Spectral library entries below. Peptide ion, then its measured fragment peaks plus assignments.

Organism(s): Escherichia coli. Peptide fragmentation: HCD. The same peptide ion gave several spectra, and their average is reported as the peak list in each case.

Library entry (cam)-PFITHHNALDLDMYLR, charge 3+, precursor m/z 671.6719
• 102.055 → 4,
• 104.053 → 3 = imm(M),
• 110.072 → 22 = imm(H),
• 120.081 → 8 = imm(F),
• 127.087 → 100 = a1,
• 129.102 → 6,
• 136.076 → 8 = imm(Y),
• 147.113 → 3,
• 175.119 → 10 = y1,
• 197.128 → 4 = int. IT-H2O,
• 201.121 → 3,
• 215.139 → 8 = int. IT,
• 221.128 → 2,
• 239.115 → 3 = int. TH,
• 243.133 → 3,
• 252.110 → 3 = int. HN,
• 257.128 → 4,
• 272.124 → 3,
• 274.155 → 22 = a2,
• 275.127 → 2 = int. HH,
• 288.203 → 2 = y2,
• 302.149 → 15 = b2,
• 352.197 → 3 = int. ITH,
• 395.703 → 3 = b6++,
• 415.234 → 4 = b3,
• 430.214 → 6,
• 438.727 → 2,
• 451.265 → 3 = y3,
• 452.724 → 10 = b7++,
• 465.732 → 6,
• 471.269 → 2,
• 488.243 → 12 = b8++,
• 499.268 → 3 = int. FITH,
• 516.282 → 3 = b4,
• 579.788 → 3,
• 580.305 → 5,
• 582.306 → 16 = y4,
• 602.298 → 5 = b10++,
• 608.326 → 3,
• 633.338 → 3,
• 636.326 → 3,
• 656.664 → 5,
• 674.336 → 3,
• 679.377 → 4,
• 680.837 → 10 = y11++,
• 697.333 → 10 = y5,
• 716.354 → 3 = b12++,
• 749.366 → 7 = y12++,
• 794.403 → 11,
• 799.890 → 8 = y13++,
• 810.417 → 14 = y6,
• 821.404 → 3,
• 856.432 → 13 = y14++,
• 907.488 → 9,
• 921.463 → 3,
• 925.443 → 19 = y7,
• 929.968 → 18 = y15++,
• 1038.527 → 13 = y8,
• 1049.519 → 2,
• 1054.555 → 5,
• 1109.564 → 11 = y9,
• 1155.598 → 3,
• 1223.607 → 15 = y10,
• 1360.667 → 8 = y11
Chance of being right: 99%

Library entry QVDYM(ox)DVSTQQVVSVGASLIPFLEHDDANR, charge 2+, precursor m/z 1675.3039
• 175.119 → 7 = y1,
• 183.149 → 5,
• 216.098 → 7 = int. GAS,
• 226.082 → 6,
• 227.066 → 12,
• 228.135 → 4 = b2,
• 229.155 → 10,
• 244.093 → 78,
• 244.128 → 5 = int. SVG,
• 251.103 → 5,
• 257.124 → 5,
• 279.097 → 8,
• 343.161 → 19 = b3,
• 360.198 → 14 = y3,
• 378.166 → 4 = int. VDY,
• 410.137 → 8,
• 441.159 → 6,
• 445.204 → 6 = int. STQQ,
• 455.267 → 13 = int. QQVV,
• 458.187 → 18,
• 475.227 → 13 = y4,
• 525.166 → 6,
• 530.299 → 15,
• 583.325 → 54,
• 590.250 → 6 = y5,
• 601.291 → 6,
• 607.284 → 21,
• 613.821 → 5,
• 621.249 → 9,
• 624.230 → 8,
• 712.366 → 5,
• 714.378 → 9,
• 727.310 → 15 = y6,
• 752.286 → 5,
• 758.369 → 4,
• 775.420 → 5,
• 785.450 → 4,
• 813.449 → 19,
• 827.433 → 8,
• 856.348 → 11 = y7,
• 884.485 → 13,
• 926.499 → 54,
• 938.490 → 6,
• 966.385 → 6,
• 969.409 → 6,
• 997.568 → 14,
• 1150.102 → 9,
• 1150.614 → 17,
• 1196.536 → 4 = y10-NH3,
• 1213.560 → 100 = y10,
• 1226.638 → 9,
• 1242.634 → 5,
• 1326.646 → 14 = y11,
• 1339.727 → 6,
• 1439.728 → 5 = y12,
• 1452.807 → 5,
• 1526.761 → 10 = y13,
• 1567.837 → 4,
• 1597.798 → 5 = y14,
• 1654.821 → 27 = y15,
• 1753.899 → 11 = y16,
• 1840.935 → 14 = y17,
• 1842.897 → 5,
• 1939.996 → 8 = y18
Chance of being right: 98%